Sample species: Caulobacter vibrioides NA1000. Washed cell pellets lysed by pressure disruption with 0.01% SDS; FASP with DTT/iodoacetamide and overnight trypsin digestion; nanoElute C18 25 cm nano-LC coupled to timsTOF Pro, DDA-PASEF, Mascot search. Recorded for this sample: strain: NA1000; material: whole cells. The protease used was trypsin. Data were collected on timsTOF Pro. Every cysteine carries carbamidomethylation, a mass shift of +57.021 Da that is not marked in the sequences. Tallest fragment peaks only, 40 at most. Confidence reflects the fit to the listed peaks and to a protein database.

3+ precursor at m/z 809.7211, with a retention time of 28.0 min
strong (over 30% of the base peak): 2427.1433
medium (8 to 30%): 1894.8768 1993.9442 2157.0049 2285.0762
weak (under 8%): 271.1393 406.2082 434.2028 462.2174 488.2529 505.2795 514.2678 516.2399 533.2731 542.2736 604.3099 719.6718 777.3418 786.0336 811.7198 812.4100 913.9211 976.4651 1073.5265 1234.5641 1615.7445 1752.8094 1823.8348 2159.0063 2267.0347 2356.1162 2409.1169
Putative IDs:
1. AAQYVAAHPGEVCPAKWEEGEK, probability 99%
PTMs: only the fixed ones
Backbone bonds with an ion: 12 of 21
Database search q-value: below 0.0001
Protein: Alkyl hydroperoxide reductase C (CCNA_03012, A0A0H3CDP2)
Location: 154-175
Species: Caulobacter vibrioides
Order not fixed by the main ion series: P9-C13, A15-K16, W17-E18, E19-K22
Peak identities: [(271.14, "b3"), (406.21, "a4"), (434.20, "b4"), (462.22, "y4"), (505.28, "a5"), (516.24, "b5-NH3"), (533.27, "b5"), (604.31, "b6"), (719.67, "y19+++"), (777.34, "y6"), (812.41, "b8"), (976.47, "y8"), (1073.53, "y9"), (1615.74, "y14"), (1752.81, "y15"), (1823.83, "y16"), (1894.88, "y17"), (1993.94, "y18"), (2157.00, "y19"), (2267.03, "y20-H2O"), (2285.08, "y20"), (2356.12, "y21"), (2427.14, "prec")]